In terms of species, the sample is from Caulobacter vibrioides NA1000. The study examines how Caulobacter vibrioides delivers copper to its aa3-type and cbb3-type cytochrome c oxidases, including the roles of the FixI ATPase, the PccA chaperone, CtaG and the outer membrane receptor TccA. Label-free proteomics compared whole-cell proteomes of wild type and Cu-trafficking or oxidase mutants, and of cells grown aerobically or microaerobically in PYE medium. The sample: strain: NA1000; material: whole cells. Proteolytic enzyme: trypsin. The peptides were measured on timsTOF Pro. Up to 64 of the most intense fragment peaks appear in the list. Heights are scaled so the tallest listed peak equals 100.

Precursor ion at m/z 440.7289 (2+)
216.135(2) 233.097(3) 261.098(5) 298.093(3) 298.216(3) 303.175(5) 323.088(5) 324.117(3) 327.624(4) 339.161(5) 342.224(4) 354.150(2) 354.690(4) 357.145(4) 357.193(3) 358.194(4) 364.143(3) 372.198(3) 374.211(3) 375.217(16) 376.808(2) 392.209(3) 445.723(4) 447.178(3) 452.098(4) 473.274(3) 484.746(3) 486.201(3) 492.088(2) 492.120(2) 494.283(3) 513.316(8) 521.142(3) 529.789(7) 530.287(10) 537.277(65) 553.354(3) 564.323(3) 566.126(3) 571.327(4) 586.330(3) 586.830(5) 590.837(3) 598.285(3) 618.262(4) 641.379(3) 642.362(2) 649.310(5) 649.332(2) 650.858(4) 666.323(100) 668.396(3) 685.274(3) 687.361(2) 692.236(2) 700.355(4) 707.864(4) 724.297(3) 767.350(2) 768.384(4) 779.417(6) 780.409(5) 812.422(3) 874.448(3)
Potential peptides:
1) TLEYAQR - 0.98
PTMs: none
Intensity explained: 45%
From protein: N-formimino-L-glutamate deiminase (CCNA_01012, A0A0H3C6Y1)
Neutral mass: 879.443 Da
Peak annotations: 303.175 y(2)+; 357.193 y(3)-NH3+; 374.211 y(3)+; 537.277 y(4)+; 666.323 y(5)+; 779.417 y(6)+